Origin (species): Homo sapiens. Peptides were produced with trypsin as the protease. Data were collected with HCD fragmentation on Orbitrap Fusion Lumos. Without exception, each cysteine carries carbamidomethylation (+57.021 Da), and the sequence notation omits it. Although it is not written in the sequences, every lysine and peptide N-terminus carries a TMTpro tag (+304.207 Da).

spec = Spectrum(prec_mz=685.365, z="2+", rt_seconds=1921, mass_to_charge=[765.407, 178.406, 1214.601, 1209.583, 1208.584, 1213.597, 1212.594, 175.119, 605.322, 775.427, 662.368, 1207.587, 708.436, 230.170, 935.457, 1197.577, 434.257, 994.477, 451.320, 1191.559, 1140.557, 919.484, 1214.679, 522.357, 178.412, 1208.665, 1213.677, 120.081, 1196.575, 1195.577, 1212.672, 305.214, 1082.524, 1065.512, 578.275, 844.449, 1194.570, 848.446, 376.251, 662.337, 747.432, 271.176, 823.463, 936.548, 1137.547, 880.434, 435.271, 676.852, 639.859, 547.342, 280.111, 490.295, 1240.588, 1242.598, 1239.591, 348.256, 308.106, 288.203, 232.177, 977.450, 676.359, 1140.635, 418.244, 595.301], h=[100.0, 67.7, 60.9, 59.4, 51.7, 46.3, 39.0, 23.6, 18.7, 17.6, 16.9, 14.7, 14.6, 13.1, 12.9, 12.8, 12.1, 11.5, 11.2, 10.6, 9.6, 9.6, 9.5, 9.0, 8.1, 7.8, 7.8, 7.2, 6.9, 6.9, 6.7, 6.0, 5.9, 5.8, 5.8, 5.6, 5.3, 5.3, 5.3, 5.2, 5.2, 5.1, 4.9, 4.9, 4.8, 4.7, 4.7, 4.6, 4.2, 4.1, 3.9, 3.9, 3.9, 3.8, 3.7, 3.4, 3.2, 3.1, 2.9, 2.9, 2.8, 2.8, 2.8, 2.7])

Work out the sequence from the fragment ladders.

At charge 2+, a precursor m/z of 685.365 gives a neutral mass of 1368.715 Da.

y-ion series, C-terminus onward, starting at 19.018 (water plus a proton):
y1 175.119: +156.101 = R
y2 288.203: +113.084 = L/I
y3 435.271: +147.068 = F
y4 595.301: +160.030 = C(+57.02)
y6 765.407: +170.106 = a gap (could be A + V, or G + L/I, in either order)
y7 880.434: +115.027 = possibly D
y8 994.477: +114.043 = N
From the last y ion up to MH+: 375.25 = A with the terminal +304.21

Reading the b ions from the N-terminus, with a proton (1.007) as the start:
b1 376.251: +375.244 = A with the terminal +304.21
b2 490.295: +114.044 = N
b3 605.322: +115.027 = possibly D
b4 662.337: +57.015 = G
b5 775.427: +113.090 = L/I
b6 935.457: +160.030 = C(+57.02)
b7 1082.524: +147.067 = F
Last b ion to MH+ minus water: 269.19 = a gap (could be L/I + R, in either order)

Together the steps give AN[gap 115.027]GLCFLR, with each open stretch written as its mass. Mass does not tell L from I, so L stands for either.

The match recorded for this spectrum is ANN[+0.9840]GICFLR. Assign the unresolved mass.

Gap 115.027 -> N[+0.9840] (115.027)
Peptide mass: 1368.714 Da (calculated).

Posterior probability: 99%
Ions assigned: 120.08 [immonium F], 175.12 [y1], 271.18 [y2-NH3], 288.20 [y2], 305.21 [tag ion], 348.26 [a1], 376.25 [b1], 418.24 [y3-NH3], 435.27 [y3], 490.30 [b2], 578.28 [y4-NH3], 595.30 [y4], 605.32 [b3], 662.34 [b4], 676.36 [p-H2O^2], 676.85 [p-NH3^2], 747.43 [a5], 765.41 [y6], 775.43 [b5], 880.43 [y7], 935.46 [b6], 977.45 [y8-NH3], 994.48 [y8], 1082.52 [b7]